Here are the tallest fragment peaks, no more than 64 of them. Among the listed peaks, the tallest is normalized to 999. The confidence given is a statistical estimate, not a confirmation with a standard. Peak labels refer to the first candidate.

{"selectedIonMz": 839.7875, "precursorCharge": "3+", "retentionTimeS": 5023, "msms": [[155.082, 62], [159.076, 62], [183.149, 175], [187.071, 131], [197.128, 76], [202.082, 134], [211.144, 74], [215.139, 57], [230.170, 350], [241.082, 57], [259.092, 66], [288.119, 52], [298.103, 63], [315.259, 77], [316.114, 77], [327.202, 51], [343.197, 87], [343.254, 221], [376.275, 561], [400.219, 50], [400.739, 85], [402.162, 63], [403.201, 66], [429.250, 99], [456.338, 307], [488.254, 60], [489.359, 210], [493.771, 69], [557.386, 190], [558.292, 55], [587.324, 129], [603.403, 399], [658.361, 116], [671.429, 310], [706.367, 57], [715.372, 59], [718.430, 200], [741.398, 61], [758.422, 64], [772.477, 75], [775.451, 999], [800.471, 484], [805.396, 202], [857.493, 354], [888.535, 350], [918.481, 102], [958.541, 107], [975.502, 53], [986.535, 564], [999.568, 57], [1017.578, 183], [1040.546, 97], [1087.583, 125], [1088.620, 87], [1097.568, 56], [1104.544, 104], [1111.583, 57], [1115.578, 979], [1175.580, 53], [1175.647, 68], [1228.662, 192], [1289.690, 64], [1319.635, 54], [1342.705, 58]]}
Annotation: y5 (775.451), b8 (1115.578), b7 (986.535), y1 (376.275), b5 (800.471), y3 (603.403), b6 (857.493), y6 (888.535), cleaved tag (230.170), b4 (671.429), b2 (456.338), b1 (343.254), y2 (489.359), y4 (718.430), b9 (1228.662), b3 (557.386), y7 (1017.578), internal NS (202.082), internal EG (187.071), a8 (1087.583), a7 (958.541), y8 (1088.620), internal EGE (316.114), a1 (315.259), internal IT-H2O (197.128), a5 (772.477), y9 (1175.647), internal EE (259.092), y10 (1289.690), y5-NH3 (758.422), internal EGE-H2O (298.103), internal TNEG (402.162), internal SA (159.076), b10 (1342.705), internal EE-H2O (241.082), y7-H2O (999.568), internal IT (215.139), b8-H2O (1097.568), internal SAE (288.119)
Peptide: [TMT6plex]-IITNEGEEINSAEIGDNLK[TMT6plex] (99%)
Mods: a TMT 6/10/11-plex tag on the N-terminus and a TMT 6/10/11-plex tag on K19
Molecular formula: C102[13C]8H183N25[15N]2O39
Calculated mass: 2516.3376 Da
Mass error: +1.2 ppm
Share of listed intensity explained: 80%
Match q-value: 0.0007
Residues the ladder does not order: none

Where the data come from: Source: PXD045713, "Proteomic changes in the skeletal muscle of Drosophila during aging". The sample derives from Drosophila melanogaster. Sample details: run type: fraction series; strain: w1118; material: thorax (skeletal muscle), male; mixed conditions: age 1 week and 8 weeks; fraction: 7. enzyme=trypsin. These are HCD spectra acquired on Orbitrap Fusion.